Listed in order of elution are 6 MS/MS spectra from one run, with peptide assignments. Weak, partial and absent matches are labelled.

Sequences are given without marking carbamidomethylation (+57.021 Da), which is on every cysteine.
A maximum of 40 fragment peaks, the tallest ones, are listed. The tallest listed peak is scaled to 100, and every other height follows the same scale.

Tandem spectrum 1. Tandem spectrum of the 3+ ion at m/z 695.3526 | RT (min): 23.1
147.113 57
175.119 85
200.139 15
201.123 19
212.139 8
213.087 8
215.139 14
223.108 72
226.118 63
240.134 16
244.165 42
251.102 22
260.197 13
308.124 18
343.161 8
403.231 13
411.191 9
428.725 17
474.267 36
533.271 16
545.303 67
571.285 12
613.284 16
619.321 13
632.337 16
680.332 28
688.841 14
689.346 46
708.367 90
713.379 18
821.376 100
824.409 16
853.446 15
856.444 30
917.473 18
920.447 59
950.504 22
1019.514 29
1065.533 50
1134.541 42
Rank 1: SYGAKGQD(me)VVDKNYAAIDR, probability 50%; alternatively SYGAK(me)GQDVVDKNYAAIDR, probability 40%
The fragments leave the site open.
Explained peaks under the best match:
147.113 57 ?
175.119 85 y1
200.139 15 internal AK
201.123 19 ?
212.139 8 ?
213.087 8 ?
215.139 14 ?
223.108 72 a2
226.118 63 ?
240.134 16 ?
244.165 42 ?
251.102 22 b2
260.197 13 ?
308.124 18 b3
343.161 8 ?
403.231 13 y3
411.191 9 b8++
428.725 17 ?
474.267 36 y4
533.271 16 y9++
545.303 67 y5
571.285 12 ?
613.284 16 ?
619.321 13 ?
632.337 16 y11++
680.332 28 b13-NH3++
688.841 14 b13++
689.346 46 precursor-H2O+++
708.367 90 y6
713.379 18 ?
821.376 100 b8
824.409 16 ?
853.446 15 y15++
856.444 30 ?
917.473 18 y17++
920.447 59 b9
950.504 22 y8
1019.514 29 b10
1065.533 50 y9
1134.541 42 b11

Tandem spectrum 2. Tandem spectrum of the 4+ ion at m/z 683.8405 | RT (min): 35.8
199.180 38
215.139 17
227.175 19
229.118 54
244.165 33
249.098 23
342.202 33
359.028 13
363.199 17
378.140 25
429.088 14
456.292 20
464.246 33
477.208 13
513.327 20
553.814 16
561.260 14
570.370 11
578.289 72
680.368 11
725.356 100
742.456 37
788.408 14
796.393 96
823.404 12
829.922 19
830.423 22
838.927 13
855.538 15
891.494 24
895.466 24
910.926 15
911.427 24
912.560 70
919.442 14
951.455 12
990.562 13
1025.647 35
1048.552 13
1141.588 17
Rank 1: AKVENYKELGLNSETCVAFNTTSR at M+1, probability 90%
Calculated mass: 2730.3283 Da
Intensity explained: 45%
Explained peaks:
199.180 38 ?
215.139 17 ?
227.175 19 ?
229.118 54 internal VE
244.165 33 ?
249.098 23 ?
342.202 33 ?
359.028 13 ?
363.199 17 y3
378.140 25 ?
429.088 14 ?
456.292 20 ?
464.246 33 y4
477.208 13 ?
513.327 20 ?
553.814 16 ?
561.260 14 y5-NH3
570.370 11 ?
578.289 72 y5
680.368 11 b12++
725.356 100 y6
742.456 37 ?
788.408 14 b14++
796.393 96 y7
823.404 12 ?
829.922 19 b15-H2O++
830.423 22 b15-NH3++
838.927 13 b15++
855.538 15 ?
891.494 24 ?
895.466 24 y8
910.926 15 ?
911.427 24 ?
912.560 70 ?
919.442 14 ?
951.455 12 ?
990.562 13 ?
1025.647 35 ?
1048.552 13 ?
1141.588 17 ?

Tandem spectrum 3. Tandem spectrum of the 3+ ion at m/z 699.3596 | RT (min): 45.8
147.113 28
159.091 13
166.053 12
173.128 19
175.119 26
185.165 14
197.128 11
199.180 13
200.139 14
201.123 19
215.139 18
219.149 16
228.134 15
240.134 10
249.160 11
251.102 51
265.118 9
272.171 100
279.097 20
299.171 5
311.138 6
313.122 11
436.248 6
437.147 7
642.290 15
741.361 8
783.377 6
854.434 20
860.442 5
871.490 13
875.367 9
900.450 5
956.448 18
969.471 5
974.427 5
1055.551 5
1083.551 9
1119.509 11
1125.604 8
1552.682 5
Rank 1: M(ox)NVRDNEVFTPTDLINAK at M+3, probability 60%
Explained peaks:
147.113 28 y1
159.091 13 ?
166.053 12 ?
173.128 19 ?
175.119 26 ?
185.165 14 ?
197.128 11 ?
199.180 13 ?
200.139 14 y2-H2O
201.123 19 y2-NH3
215.139 18 ?
219.149 16 ?
228.134 15 ?
240.134 10 ?
249.160 11 ?
251.102 51 ?
265.118 9 ?
272.171 100 ?
279.097 20 ?
299.171 5 ?
311.138 6 ?
313.122 11 ?
436.248 6 y8++
437.147 7 ?
642.290 15 ?
741.361 8 ?
783.377 6 ?
854.434 20 ?
860.442 5 ?
871.490 13 y8
875.367 9 b7
900.450 5 ?
956.448 18 ?
969.471 5 ?
974.427 5 b8
1055.551 5 ?
1083.551 9 ?
1119.509 11 ?
1125.604 8 ?
1552.682 5 ?

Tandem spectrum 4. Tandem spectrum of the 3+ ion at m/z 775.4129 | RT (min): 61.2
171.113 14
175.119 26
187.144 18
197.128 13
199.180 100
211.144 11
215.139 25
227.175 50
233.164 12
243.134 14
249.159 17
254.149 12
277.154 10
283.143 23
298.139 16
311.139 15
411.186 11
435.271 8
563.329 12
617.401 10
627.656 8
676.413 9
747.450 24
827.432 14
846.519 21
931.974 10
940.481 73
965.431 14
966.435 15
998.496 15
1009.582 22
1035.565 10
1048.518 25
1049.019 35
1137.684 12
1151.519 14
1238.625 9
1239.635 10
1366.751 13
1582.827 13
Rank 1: ILTDPEASENDKYVALQFLR at M+2, probability 90%
Calculated mass: 2321.1903 Da
Intensity explained: 71%
Explained peaks:
171.113 14 internal VA
175.119 26 y1
187.144 18 internal LT-CO
197.128 13 internal LT-H2O
199.180 100 a2
211.144 11 ?
215.139 25 internal LT
227.175 50 b2
233.164 12 ?
243.134 14 ?
249.159 17 ?
254.149 12 ?
277.154 10 ?
283.143 23 ?
298.139 16 internal PEA
311.139 15 ?
411.186 11 ?
435.271 8 y3
563.329 12 y4
617.401 10 ?
627.656 8 ?
676.413 9 y5
747.450 24 y6
827.432 14 y14++
846.519 21 y7
931.974 10 y16-NH3++
940.481 73 y16++
965.431 14 ?
966.435 15 ?
998.496 15 ?
1009.582 22 y8
1035.565 10 ?
1048.518 25 y18++
1049.019 35 y18++ isotope
1137.684 12 y9
1151.519 14 ?
1238.625 9 ?
1239.635 10 ?
1366.751 13 y11
1582.827 13 y13

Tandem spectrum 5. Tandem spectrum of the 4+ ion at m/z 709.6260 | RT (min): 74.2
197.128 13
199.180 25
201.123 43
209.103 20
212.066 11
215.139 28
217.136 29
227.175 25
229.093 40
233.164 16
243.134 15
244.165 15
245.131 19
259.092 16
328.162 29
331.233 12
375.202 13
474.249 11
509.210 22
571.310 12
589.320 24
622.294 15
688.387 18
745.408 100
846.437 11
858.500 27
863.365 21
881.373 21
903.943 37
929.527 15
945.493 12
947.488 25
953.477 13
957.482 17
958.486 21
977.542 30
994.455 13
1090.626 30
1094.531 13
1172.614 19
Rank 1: AHNGEIGDSIVELDKLDVALGVEELAK at M+1, probability 99%
Calculated mass: 2833.4709 Da
Intensity explained: 55%
Explained peaks:
197.128 13 ?
199.180 25 ?
201.123 43 y2-NH3
209.103 20 b2
212.066 11 ?
215.139 28 internal EI-CO
217.136 29 ?
227.175 25 ?
229.093 40 ?
233.164 16 ?
243.134 15 internal EI
244.165 15 ?
245.131 19 ?
259.092 16 internal EE
328.162 29 ?
331.233 12 y3
375.202 13 ?
474.249 11 ?
509.210 22 b5
571.310 12 y5-H2O
589.320 24 y5
622.294 15 b6
688.387 18 y6
745.408 100 y7
846.437 11 b16++
858.500 27 y8
863.365 21 b9-H2O
881.373 21 b9
903.943 37 b17++
929.527 15 y9
945.493 12 precursor+++
947.488 25 ?
953.477 13 b18++
957.482 17 ?
958.486 21 ?
977.542 30 ?
994.455 13 b10
1090.626 30 ?
1094.531 13 ?
1172.614 19 ?

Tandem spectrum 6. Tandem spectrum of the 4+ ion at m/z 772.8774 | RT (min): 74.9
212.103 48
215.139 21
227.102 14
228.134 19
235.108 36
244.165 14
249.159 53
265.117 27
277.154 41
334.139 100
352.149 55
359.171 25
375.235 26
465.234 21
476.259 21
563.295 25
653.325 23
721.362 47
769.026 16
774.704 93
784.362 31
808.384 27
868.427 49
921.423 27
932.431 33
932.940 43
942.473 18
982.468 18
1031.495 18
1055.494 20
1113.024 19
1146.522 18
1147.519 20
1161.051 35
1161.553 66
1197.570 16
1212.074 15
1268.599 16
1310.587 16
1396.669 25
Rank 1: STYLVTTPNFVACHVQAYLHMYDVTR at M+2, probability 65%; alternatively STYLVTTPN(deam)FVACHVQAYLHMYDVTR at M+1, probability 25%
The 1 Da shift has two readings: isotope or deamidation.
Explained peaks under the best match:
212.103 48 ?
215.139 21 ?
227.102 14 ?
228.134 19 ?
235.108 36 ?
244.165 14 ?
249.159 53 ?
265.117 27 ?
277.154 41 ?
334.139 100 b3-H2O
352.149 55 b3
359.171 25 internal PNF
375.235 26 y3
465.234 21 b4
476.259 21 ?
563.295 25 ?
653.325 23 y5
721.362 47 ?
769.026 16 ?
774.704 93 ?
784.362 31 y6
808.384 27 y13-NH3++
868.427 49 ?
921.423 27 y7
932.431 33 y15++
932.940 43 y15++ isotope
942.473 18 ?
982.468 18 ?
1031.495 18 ?
1055.494 20 y17++
1113.024 19 ?
1146.522 18 ?
1147.519 20 ?
1161.051 35 y19++
1161.553 66 y19++ isotope
1197.570 16 y9
1212.074 15 ?
1268.599 16 y10
1310.587 16 ?
1396.669 25 y11

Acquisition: Digestion enzyme: trypsin. Analysis was carried out on Q Exactive HF.